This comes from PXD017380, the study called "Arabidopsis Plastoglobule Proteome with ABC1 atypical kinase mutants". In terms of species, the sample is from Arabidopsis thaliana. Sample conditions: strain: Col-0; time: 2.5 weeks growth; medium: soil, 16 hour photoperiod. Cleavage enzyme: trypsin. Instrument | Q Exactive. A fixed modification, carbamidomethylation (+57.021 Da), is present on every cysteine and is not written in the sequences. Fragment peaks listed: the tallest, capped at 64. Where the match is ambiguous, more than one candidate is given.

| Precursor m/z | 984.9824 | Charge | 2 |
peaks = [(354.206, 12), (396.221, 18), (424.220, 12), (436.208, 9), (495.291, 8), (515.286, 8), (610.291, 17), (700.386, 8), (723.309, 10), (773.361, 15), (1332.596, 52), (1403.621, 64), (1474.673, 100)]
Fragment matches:
424.220 y3
610.291 y4
773.361 y5
1332.596 y10
1403.621 y11
1474.673 y12
396.221 b4
495.291 b5
Proposed peptides:
- LPANVAAGMEELYWNYK 0.90
PTMs: none; Formula: C91H133N21O26S; Theoretical neutral mass: 1967.9451 Da; Precursor mass error: +2.6 ppm; Bond coverage: 7 of 16; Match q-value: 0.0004; Order not fixed by the main ion series: L1-N4, G8-L12, N15-K17